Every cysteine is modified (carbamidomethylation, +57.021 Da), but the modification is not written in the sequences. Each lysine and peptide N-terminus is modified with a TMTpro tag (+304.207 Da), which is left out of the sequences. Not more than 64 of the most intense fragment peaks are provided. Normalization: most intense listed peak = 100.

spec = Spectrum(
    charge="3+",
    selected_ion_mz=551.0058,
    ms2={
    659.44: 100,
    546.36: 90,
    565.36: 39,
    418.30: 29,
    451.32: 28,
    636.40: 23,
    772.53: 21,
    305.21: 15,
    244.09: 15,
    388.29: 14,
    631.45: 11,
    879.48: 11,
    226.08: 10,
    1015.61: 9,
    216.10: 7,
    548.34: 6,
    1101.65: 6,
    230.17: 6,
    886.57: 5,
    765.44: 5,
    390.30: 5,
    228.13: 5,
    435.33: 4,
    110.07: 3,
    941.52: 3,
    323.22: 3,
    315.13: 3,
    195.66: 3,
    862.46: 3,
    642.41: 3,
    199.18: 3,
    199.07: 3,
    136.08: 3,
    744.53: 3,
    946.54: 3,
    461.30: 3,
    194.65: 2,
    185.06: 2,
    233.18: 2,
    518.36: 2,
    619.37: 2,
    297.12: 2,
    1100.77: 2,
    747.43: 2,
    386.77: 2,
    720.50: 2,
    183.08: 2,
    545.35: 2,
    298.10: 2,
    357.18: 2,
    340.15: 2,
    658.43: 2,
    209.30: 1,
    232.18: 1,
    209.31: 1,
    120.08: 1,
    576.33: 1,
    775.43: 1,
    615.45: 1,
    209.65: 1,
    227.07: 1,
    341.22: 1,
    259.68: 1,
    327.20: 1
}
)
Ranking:
  IQLINEANK | confident, 99%
Mods: only the fixed ones
Calculated monoisotopic mass: 1649.9962 Da
Bond coverage: 8 of 8
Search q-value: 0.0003
Protein: Neutral alpha-glucosidase AB (GANAB, A0A9F2RC19)
Position in protein: 3-11
Taxon: Python bivittatus
Neutral mass: 1649.996 Da
Identified fragments:
659.44 → b(3)
546.36 → b(2)
565.36 → y(2)
418.30 → b(1)
451.32 → y(1)
636.40 → y(3)
772.53 → b(4)
305.21 → intact tag
244.09 → int(NE)
631.45 → a(3)
879.48 → y(5)
226.08 → int(NE-H2O)
1015.61 → b(6)
216.10 → int(NE-CO)
548.34 → y(2)-NH3
886.57 → b(5)
765.44 → y(4)
390.30 → a(1)
228.13 → int(IN)
315.13 → int(NEA)
862.46 → y(5)-NH3
642.41 → b(3)-NH3
744.53 → a(4)
518.36 → a(2)
619.37 → y(3)-NH3
297.12 → int(NEA-H2O)
747.43 → y(4)-H2O
357.18 → int(INE)
341.22 → int(LIN)

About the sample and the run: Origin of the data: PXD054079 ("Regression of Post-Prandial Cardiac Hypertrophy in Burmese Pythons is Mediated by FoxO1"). Sample origin: Python bivittatus. Proteolysis was carried out with trypsin. Instrument: Q Exactive HF-X. Fragment peaks have been charge-reduced to 1+ wherever their charge could be determined.